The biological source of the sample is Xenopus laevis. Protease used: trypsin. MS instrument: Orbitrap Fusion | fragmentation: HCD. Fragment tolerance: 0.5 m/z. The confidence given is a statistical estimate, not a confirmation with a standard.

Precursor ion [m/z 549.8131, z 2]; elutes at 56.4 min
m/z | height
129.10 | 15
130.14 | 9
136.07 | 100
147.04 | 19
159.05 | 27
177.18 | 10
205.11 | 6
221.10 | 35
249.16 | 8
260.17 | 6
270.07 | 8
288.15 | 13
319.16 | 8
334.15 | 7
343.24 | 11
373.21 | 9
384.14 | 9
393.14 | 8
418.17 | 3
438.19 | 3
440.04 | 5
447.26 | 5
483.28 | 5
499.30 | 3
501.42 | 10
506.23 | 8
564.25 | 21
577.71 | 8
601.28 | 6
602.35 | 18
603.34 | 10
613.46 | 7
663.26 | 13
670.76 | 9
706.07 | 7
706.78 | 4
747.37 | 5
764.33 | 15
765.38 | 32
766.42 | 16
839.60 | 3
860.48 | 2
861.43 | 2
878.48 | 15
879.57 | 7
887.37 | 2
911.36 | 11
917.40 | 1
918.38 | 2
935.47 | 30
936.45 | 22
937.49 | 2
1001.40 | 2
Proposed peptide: YGLYTQLLK (prob. 99%)
Molecular formula: C53H83N11O14; Monoisotopic mass: 1097.6121 Da; Mass error: -0.4 ppm; Explained intensity: 43%; Precursor neutral mass: 1097.612 Da; Order taken from the database: none
Annotated peaks: y1-H2O at 129.10, y1 at 147.04, b2 at 221.10, y2 at 260.17, b3 at 334.15, y3 at 373.21, y4-H2O at 483.28, y4 at 501.42, y5 at 602.35, y5 13C at 603.34, y6-H2O at 747.37, y6 at 765.38, y6 13C at 766.42, y7-H2O at 860.48, y7-NH3 at 861.43, y7 at 878.48, y7 13C at 879.57, y8-H2O at 917.40, y8-NH3 at 918.38, y8 at 935.47, y8 13C at 936.45